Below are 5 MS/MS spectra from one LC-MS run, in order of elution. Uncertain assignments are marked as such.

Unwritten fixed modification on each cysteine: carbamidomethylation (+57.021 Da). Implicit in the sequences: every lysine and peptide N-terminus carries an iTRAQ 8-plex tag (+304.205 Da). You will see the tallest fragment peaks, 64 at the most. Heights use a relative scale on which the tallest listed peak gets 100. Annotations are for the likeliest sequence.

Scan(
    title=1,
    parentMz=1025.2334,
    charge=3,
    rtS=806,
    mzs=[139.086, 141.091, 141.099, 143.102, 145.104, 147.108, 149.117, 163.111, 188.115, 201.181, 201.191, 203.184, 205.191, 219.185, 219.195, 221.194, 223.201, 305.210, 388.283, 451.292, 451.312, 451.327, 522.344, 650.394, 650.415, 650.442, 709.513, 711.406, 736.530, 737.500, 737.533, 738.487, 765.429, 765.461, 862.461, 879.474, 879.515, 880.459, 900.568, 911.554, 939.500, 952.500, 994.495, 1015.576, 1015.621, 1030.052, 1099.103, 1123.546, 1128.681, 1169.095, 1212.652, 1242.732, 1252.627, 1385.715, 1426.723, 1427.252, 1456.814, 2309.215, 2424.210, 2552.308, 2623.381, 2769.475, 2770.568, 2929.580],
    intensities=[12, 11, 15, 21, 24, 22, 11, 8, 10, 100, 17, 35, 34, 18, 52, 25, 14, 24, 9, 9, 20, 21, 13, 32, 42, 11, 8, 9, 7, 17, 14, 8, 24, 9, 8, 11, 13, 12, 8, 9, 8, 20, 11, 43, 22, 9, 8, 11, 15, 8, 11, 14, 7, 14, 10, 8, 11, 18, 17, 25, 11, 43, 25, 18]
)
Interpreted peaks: 451.31 is y1, 522.34 is y2, 650.42 is y4, 765.43 is y5, 879.47 is y6, 994.50 is y7, 1123.55 is y8, 1030.05 is y13++, 1169.10 is y15++, 737.50 is b1, 900.57 is b2, 1015.62 is b3, 1128.68 is b4, 1242.73 is b5, 911.55 is b7++, 2309.22 is b11, 1212.65 is b12++, 2552.31 is b14, 2623.38 is b15, 862.46 is y6-NH3, 709.51 is a1, 305.21 is whole tag
Ranked matches:
  KYDLNFKEEN[Deamidated]NN[Deamidated]GAAK	60%
  KYDLNFKEENN[Deamidated]N[Deamidated]GAAK	40%

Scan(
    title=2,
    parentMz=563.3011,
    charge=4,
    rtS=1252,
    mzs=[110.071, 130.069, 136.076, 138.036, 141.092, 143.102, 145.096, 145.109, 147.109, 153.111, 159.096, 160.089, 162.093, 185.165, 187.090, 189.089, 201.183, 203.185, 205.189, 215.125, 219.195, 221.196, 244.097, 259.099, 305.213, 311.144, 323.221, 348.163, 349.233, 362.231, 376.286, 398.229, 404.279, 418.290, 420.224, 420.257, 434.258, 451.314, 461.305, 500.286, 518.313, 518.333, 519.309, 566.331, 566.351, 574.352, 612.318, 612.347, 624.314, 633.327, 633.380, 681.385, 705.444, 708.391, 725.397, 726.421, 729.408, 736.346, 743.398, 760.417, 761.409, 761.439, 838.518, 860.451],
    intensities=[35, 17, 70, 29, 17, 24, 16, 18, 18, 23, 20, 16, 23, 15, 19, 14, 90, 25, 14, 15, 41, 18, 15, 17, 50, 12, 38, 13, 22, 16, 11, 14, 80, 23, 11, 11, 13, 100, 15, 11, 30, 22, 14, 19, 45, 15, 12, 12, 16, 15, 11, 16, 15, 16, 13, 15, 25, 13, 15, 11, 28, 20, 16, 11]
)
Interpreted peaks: 451.31 is y1, 566.35 is y2, 729.41 is y3, 404.28 is b1, 519.31 is b2, 761.41 is b4, 743.40 is b4-H2O, 376.29 is a1, 136.08 is immonium Y, 305.21 is whole tag
Ranked matches:
  VN[Deamidated]NQVLFDQGTYDK	40%
  VNN[Deamidated]QVLFDQGTYDK	15%

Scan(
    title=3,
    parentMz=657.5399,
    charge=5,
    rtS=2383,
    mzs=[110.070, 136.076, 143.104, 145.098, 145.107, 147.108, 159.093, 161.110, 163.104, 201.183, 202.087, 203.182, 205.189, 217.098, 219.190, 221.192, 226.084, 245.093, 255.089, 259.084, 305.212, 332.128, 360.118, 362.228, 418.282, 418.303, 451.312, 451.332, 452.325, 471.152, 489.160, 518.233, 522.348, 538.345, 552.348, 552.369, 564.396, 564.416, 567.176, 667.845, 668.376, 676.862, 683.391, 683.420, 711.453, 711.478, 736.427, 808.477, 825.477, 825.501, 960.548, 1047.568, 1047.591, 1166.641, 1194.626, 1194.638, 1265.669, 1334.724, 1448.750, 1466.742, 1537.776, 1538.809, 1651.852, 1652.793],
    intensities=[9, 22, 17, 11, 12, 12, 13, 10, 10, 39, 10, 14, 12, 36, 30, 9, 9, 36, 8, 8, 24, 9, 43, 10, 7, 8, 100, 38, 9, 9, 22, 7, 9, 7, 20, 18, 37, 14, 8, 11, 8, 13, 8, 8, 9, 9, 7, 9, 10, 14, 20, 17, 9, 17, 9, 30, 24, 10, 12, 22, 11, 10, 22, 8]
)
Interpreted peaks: 451.31 is y1, 552.37 is y2, 825.48 is y5, 960.55 is b6, 1047.57 is b7, 1194.64 is b8, 1265.67 is b9, 676.86 is b10++, 1466.74 is b11, 1537.78 is b12, 1651.85 is b13, 736.43 is y4-H2O, 1334.72 is b10-H2O, 667.85 is b10-H2O++, 1448.75 is b11-H2O, 1166.64 is a8, 305.21 is whole tag
Ranked matches:
  SRPTVN[Deamidated]SFASNANVFNSNFVAAMTK	80%

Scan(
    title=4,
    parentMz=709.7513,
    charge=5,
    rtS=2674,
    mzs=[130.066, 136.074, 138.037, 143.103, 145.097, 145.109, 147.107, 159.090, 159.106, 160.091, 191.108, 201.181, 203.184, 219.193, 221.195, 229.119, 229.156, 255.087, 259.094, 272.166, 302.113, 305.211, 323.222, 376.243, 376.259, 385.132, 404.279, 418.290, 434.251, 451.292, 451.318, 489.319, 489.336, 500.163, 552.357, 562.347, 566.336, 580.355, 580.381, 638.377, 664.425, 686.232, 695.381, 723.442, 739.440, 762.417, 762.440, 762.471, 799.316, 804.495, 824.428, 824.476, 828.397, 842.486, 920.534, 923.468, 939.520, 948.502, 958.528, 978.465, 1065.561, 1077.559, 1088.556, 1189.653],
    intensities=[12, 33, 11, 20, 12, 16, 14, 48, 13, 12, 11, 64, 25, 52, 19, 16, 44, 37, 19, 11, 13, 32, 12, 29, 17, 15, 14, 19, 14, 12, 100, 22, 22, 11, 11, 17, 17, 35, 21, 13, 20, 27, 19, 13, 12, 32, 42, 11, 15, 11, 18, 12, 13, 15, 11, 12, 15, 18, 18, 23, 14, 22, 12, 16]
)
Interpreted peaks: 451.32 is y1, 580.36 is y2, 695.38 is y3, 824.43 is y4, 376.24 is b1, 489.34 is b2, 762.44 is b5, 948.50 is b6, 562.35 is y2-H2O, 159.09 is immonium W, 305.21 is whole tag
Ranked matches:
  AISEGWLDASFVNPNGDN[Deamidated]GEIQVEDEK with an M+2 precursor	40%
  AISEGWLDASFVNPN[Deamidated]GDNGEIQVEDEK with an M+2 precursor	35%
  AISEGWLDASFVN[Deamidated]PNGDNGEIQVEDEK with an M+2 precursor	10%

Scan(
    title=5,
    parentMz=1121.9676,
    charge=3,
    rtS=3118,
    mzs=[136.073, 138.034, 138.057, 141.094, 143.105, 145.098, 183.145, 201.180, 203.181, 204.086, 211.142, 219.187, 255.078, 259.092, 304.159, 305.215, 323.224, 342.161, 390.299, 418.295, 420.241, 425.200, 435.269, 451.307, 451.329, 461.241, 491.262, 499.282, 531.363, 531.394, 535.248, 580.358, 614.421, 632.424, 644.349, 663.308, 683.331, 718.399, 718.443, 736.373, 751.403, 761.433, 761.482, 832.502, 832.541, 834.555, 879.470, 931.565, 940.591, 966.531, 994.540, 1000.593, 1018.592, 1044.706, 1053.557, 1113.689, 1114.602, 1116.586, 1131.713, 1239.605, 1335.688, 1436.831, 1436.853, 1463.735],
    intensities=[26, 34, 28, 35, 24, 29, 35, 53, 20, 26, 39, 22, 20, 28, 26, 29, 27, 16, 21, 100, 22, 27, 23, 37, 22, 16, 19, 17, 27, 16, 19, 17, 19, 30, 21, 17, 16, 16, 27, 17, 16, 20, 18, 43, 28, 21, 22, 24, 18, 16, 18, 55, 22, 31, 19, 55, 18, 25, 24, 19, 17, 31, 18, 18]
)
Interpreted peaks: 834.56 is y4, 1116.59 is y18++, 418.30 is b1, 632.42 is b3, 761.48 is b4, 832.50 is b5, 931.57 is b6, 1018.59 is b7, 1131.71 is b8, 614.42 is b3-H2O, 1000.59 is b7-H2O, 1113.69 is b8-H2O, 390.30 is a1, 136.07 is immonium Y
Ranked matches:
  LLTEAVSIPIIGDADN[Deamidated]GYGNPINLKR with an M+1 precursor	45%
  LLTEAVSIPIIGDADNGYGN[Deamidated]PINLKR with an M+1 precursor	15%
  LLTEAVSIPIIGDADNGYGNPIN[Deamidated]LKR with an M+1 precursor	10%
  LLTEAVSIPIIGDADNGYGNPINLKR with an M+2 precursor	10%

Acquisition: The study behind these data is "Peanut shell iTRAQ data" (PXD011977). In terms of species, the sample is from Arachis hypogaea. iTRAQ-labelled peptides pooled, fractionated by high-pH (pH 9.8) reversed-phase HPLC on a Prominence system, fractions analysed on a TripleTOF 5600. The enzyme used for digestion was trypsin. Acquired on TripleTOF 5600.